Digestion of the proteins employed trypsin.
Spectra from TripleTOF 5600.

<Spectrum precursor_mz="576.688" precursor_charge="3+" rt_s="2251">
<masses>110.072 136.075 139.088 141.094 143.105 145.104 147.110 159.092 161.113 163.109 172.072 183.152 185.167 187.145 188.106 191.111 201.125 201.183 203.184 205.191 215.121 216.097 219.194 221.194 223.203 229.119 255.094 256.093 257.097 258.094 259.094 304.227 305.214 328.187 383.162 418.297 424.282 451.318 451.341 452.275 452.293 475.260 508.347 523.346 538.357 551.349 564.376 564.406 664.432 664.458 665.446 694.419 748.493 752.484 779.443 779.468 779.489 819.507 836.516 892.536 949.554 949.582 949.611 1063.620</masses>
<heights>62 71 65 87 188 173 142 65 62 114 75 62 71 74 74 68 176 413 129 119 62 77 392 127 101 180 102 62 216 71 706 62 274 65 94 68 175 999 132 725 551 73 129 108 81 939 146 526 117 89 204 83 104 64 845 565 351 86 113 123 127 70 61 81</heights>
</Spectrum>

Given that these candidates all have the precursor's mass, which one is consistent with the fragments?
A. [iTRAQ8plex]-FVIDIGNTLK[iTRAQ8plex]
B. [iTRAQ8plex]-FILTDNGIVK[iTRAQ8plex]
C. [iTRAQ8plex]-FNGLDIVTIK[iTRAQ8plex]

A. Matched ions (b and y): 13 for A, 4 for B and 5 for C.

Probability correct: 0.99
Fragment annotation:
* 451.318 = y1
* 564.406 = y2
* 665.446 = y3
* 779.489 = y4
* 836.516 = y5
* 949.611 = y6
* 452.275 = b1
* 551.349 = b2
* 664.432 = b3
* 779.468 = b4
* 892.536 = b5
* 949.554 = b6
* 1063.620 = b7
* 424.282 = a1
* 523.346 = a2
* 172.072 = int. GN
* 201.125 = int. ID-CO
* 216.097 = int. NT
* 229.119 = int. ID
* 328.187 = int. VID
* 305.214 = tag ion